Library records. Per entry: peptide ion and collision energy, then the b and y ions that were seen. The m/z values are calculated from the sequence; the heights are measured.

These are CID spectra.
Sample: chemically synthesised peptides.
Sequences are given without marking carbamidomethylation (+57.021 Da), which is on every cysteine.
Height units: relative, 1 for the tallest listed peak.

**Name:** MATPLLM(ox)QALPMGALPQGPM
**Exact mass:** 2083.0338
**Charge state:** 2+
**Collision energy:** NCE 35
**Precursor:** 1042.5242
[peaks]
productMz=529.244; RelativeIntensity=0.23; id=y5
productMz=627.353; RelativeIntensity=0.01; id=b6
productMz=642.328; RelativeIntensity=0.06; id=y6
productMz=770.387; RelativeIntensity=0.03; id=y8
productMz=774.389; RelativeIntensity=0.01; id=b7
productMz=902.447; RelativeIntensity=0.02; id=b8
productMz=973.485; RelativeIntensity=0.06; id=b9
productMz=998.480; RelativeIntensity=1.00; id=y10
productMz=1086.569; RelativeIntensity=0.58; id=b10
productMz=1111.564; RelativeIntensity=0.08; id=y11
productMz=1182.601; RelativeIntensity=0.01; id=y12
productMz=1183.621; RelativeIntensity=0.01; id=b11
productMz=1310.660; RelativeIntensity=0.02; id=y13
productMz=1314.662; RelativeIntensity=0.04; id=b12
productMz=1442.720; RelativeIntensity=0.05; id=b14
productMz=1457.695; RelativeIntensity=0.02; id=y14
productMz=1555.804; RelativeIntensity=0.20; id=b15
productMz=1780.916; RelativeIntensity=0.02; id=y17

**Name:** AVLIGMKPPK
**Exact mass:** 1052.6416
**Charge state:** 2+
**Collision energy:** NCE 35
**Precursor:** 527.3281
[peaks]
productMz=171.113; RelativeIntensity=0.11; id=b2
productMz=244.166; RelativeIntensity=0.15; id=y2
productMz=284.197; RelativeIntensity=0.39; id=b3
productMz=329.191; RelativeIntensity=0.02; id=y6++
productMz=341.218; RelativeIntensity=0.35; id=y3
productMz=357.223; RelativeIntensity=0.02; id=b7++
productMz=385.733; RelativeIntensity=0.15; id=y7++
productMz=397.281; RelativeIntensity=0.10; id=b4
productMz=442.275; RelativeIntensity=0.79; id=y8++
productMz=454.302; RelativeIntensity=0.05; id=b5
productMz=469.313; RelativeIntensity=0.14; id=y4
productMz=491.810; RelativeIntensity=0.09; id=y9++
productMz=585.343; RelativeIntensity=0.12; id=b6
productMz=600.354; RelativeIntensity=0.13; id=y5
productMz=657.375; RelativeIntensity=1.00; id=y6
productMz=713.438; RelativeIntensity=0.06; id=b7
productMz=770.459; RelativeIntensity=0.40; id=y7
productMz=810.491; RelativeIntensity=0.03; id=b8
productMz=883.543; RelativeIntensity=0.20; id=y8
productMz=907.543; RelativeIntensity=0.03; id=b9

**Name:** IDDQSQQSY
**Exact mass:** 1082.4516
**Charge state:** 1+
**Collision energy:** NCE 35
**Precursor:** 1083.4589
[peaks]
productMz=344.145; RelativeIntensity=0.08; id=b3
productMz=397.172; RelativeIntensity=0.03; id=y3
productMz=472.204; RelativeIntensity=0.13; id=b4
productMz=525.230; RelativeIntensity=0.09; id=y4
productMz=559.236; RelativeIntensity=0.13; id=b5
productMz=612.262; RelativeIntensity=0.13; id=y5
productMz=687.294; RelativeIntensity=0.51; id=b6
productMz=740.321; RelativeIntensity=0.04; id=y6
productMz=815.353; RelativeIntensity=1.00; id=b7
productMz=855.348; RelativeIntensity=0.09; id=y7
productMz=902.385; RelativeIntensity=0.77; id=b8
productMz=970.375; RelativeIntensity=0.02; id=y8

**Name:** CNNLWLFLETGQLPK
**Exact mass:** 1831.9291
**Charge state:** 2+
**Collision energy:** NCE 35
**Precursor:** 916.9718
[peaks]
productMz=357.250; RelativeIntensity=0.13; id=y3
productMz=386.714; RelativeIntensity=0.01; id=y7++
productMz=389.124; RelativeIntensity=0.10; id=b3
productMz=485.308; RelativeIntensity=0.12; id=y4
productMz=502.208; RelativeIntensity=0.30; id=b4
productMz=516.790; RelativeIntensity=0.03; id=y9++
productMz=542.330; RelativeIntensity=0.23; id=y5
productMz=573.332; RelativeIntensity=0.03; id=y10++
productMz=643.377; RelativeIntensity=0.32; id=y6
productMz=688.287; RelativeIntensity=0.27; id=b5
productMz=722.914; RelativeIntensity=0.05; id=y12++
productMz=772.420; RelativeIntensity=0.64; id=y7
productMz=779.935; RelativeIntensity=0.05; id=y13++
productMz=801.371; RelativeIntensity=0.27; id=b6
productMz=836.956; RelativeIntensity=0.04; id=y14++
productMz=885.504; RelativeIntensity=0.69; id=y8
productMz=948.440; RelativeIntensity=0.18; id=b7
productMz=1032.572; RelativeIntensity=0.99; id=y9
productMz=1061.524; RelativeIntensity=0.09; id=b8
productMz=1145.656; RelativeIntensity=1.00; id=y10
productMz=1190.566; RelativeIntensity=0.15; id=b9
productMz=1291.614; RelativeIntensity=0.14; id=b10
productMz=1331.736; RelativeIntensity=0.87; id=y11
productMz=1348.635; RelativeIntensity=0.04; id=b11
productMz=1444.820; RelativeIntensity=0.10; id=y12
productMz=1476.694; RelativeIntensity=0.18; id=b12
productMz=1558.863; RelativeIntensity=0.04; id=y13
productMz=1589.778; RelativeIntensity=0.73; id=b13
productMz=1686.831; RelativeIntensity=0.07; id=b14

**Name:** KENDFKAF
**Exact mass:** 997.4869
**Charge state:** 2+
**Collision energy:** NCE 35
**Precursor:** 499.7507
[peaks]
productMz=166.086; RelativeIntensity=0.24; id=y1
productMz=237.123; RelativeIntensity=0.36; id=y2
productMz=258.145; RelativeIntensity=0.02; id=b2
productMz=365.218; RelativeIntensity=0.10; id=y3
productMz=372.188; RelativeIntensity=0.03; id=b3
productMz=381.693; RelativeIntensity=0.03; id=b6++
productMz=417.211; RelativeIntensity=1.00; id=b7++
productMz=487.215; RelativeIntensity=0.62; id=b4
productMz=512.287; RelativeIntensity=0.40; id=y4
productMz=627.314; RelativeIntensity=0.06; id=y5
productMz=634.283; RelativeIntensity=0.24; id=b5
productMz=741.357; RelativeIntensity=0.20; id=y6
productMz=762.378; RelativeIntensity=0.77; id=b6
productMz=833.415; RelativeIntensity=0.09; id=b7
productMz=870.399; RelativeIntensity=0.33; id=y7

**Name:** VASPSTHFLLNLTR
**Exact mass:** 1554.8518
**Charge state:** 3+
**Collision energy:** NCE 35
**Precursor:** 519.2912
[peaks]
productMz=171.113; RelativeIntensity=0.04; id=b2
productMz=258.145; RelativeIntensity=0.08; id=b3
productMz=503.294; RelativeIntensity=0.06; id=y4
productMz=507.298; RelativeIntensity=0.14; id=y8++
productMz=557.822; RelativeIntensity=0.02; id=y9++
productMz=601.338; RelativeIntensity=0.04; id=y10++
productMz=616.378; RelativeIntensity=0.06; id=y5
productMz=640.854; RelativeIntensity=0.02; id=b12++
productMz=649.864; RelativeIntensity=0.62; id=y11++
productMz=693.380; RelativeIntensity=1.00; id=y12++
productMz=729.462; RelativeIntensity=0.18; id=y6